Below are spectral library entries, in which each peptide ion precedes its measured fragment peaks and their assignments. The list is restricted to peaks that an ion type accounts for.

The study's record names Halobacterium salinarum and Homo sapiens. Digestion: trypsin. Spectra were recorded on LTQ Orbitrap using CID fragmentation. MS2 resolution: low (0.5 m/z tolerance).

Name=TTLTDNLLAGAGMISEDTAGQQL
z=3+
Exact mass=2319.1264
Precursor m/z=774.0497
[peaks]
388.1, 15 [y3] | 428.1, 8 [y4-NH3] | 445.1, 28 [y4] | 516.1, 17 [y5] | 564.7, 8 [b12++] | 617.1, 19 [y6] | 630.2, 20 [b13++] | 687.0, 74 [b14++] |
730.3, 100 [b15++] | 732.2, 25 [y7] | 759.3, 11 [b7] | 794.8, 8 [b16++] | 861.2, 19 [y8] | 862.1, 11 [y8 isotope] | 872.3, 23 [b8] | 873.2, 10 [b8 isotope] |
893.8, 7 [b18-H2O++] | 902.9, 41 [b18++] | 929.2, 41 [b19-H2O++] | 931.3, 15 [y9-NH3] | 938.3, 47 [b19++] | 943.3, 26 [b9] | 944.3, 11 [b9 isotope] | 948.2, 44 [y9] |
949.2, 17 [y9 isotope] | 958.0, 18 [b20-H2O++] | 966.7, 40 [b20++] | 1031.3, 18 [b21++] | 1061.2, 14 [y10] | 1071.4, 27 [b11] | 1072.3, 10 [b11 isotope] | 1094.8, 30 [b22++] |
1259.3, 17 [b13] | 1260.4, 12 [b13 isotope] | 1372.4, 10 [b14] | 1373.4, 10 [b14 isotope]
END
Posterior probability: 99%

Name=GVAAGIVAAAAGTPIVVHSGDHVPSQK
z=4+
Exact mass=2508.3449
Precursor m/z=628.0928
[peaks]
299.1, 6 [b4] | 362.2, 8 [y3] | 469.1, 10 [b6] | 568.3, 9 [b7] | 600.8, 20 [y18+++] | 648.2, 11 [y20+++] | 681.1, 39 [y21+++] | 718.8, 8 [y22+++] |
737.6, 48 [y23+++] | 750.4, 22 [y14++] | 761.4, 29 [y24+++] | 781.5, 5 [b10] | 785.2, 100 [y25+++] | 800.9, 10 [y15++] | 820.5, 9 [y16-H2O++] | 829.4, 45 [y16++] |
864.9, 12 [y17++] | 971.7, 5 [y20++] | 1021.0, 5 [y21++]
END
Posterior probability: 99%

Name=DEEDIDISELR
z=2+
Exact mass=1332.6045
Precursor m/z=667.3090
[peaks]
217.0, 4 [a2] | 245.0, 7 [b2] | 288.1, 12 [y2] | 374.0, 6 [b3] | 417.2, 18 [y3] | 471.1, 2 [b4-H2O] | 489.0, 12 [b4] | 504.2, 71 [y4] |
545.3, 5 [y9++] | 574.1, 9 [a5] | 584.1, 7 [b5-H2O] | 602.0, 49 [b5] | 609.7, 3 [y10++] | 617.4, 19 [y5] | 658.2, 13 [p-H2O++] | 714.3, 4 [y6-H2O] |
717.0, 12 [b6] | 732.4, 100 [y6] | 812.1, 10 [b7-H2O] | 830.2, 44 [b7] | 845.3, 18 [y7] | 899.2, 5 [b8-H2O] | 917.1, 23 [b8] | 960.4, 23 [y8] |
1028.2, 10 [b9-H2O] | 1089.4, 27 [y9] | 1141.3, 2 [b10-H2O] | 1159.3, 9 [b10]
END
Posterior probability: 99%

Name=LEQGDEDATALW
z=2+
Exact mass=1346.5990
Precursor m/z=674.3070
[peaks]
205.1, 10 [y1] | 318.1, 11 [y2] | 389.1, 7 [y3] | 472.1, 7 [y4-H2O] | 490.2, 9 [y4] | 543.0, 13 [b5] | 544.2, 4 [b5 isotope] | 561.2, 7 [y5] |
655.1, 15 [b6-NH3] | 658.3, 5 [y6-H2O] | 665.2, 33 [p-H2O++] | 787.3, 11 [b7 or y7-H2O] | 858.2, 19 [b8] | 959.1, 32 [b9] | 1012.3, 7 [b10-H2O] | 1030.2, 26 [b10] |
1125.3, 14 [b11-H2O] | 1143.3, 100 [b11]
END
Posterior probability: 99%

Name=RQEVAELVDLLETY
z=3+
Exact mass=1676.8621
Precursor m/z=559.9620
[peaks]
181.9, 8 [y1] | 283.0, 19 [y2] | 357.1, 9 [b6++] | 394.1, 8 [y3-H2O] | 404.8, 9 [b7-H2O++] | 412.1, 13 [y3] | 413.6, 72 [b7++] | 463.2, 79 [b8++] |
513.1, 8 [b4] | 520.6, 24 [b9++] | 525.1, 11 [y4] | 577.3, 31 [b10++] | 633.7, 66 [b11++] | 698.1, 69 [b12++] | 713.3, 28 [b6] | 748.7, 100 [b13++] |
826.3, 18 [b7] | 852.4, 19 [y7] | 1040.3, 6 [b9] | 1153.5, 6 [b10]
END
Posterior probability: 99%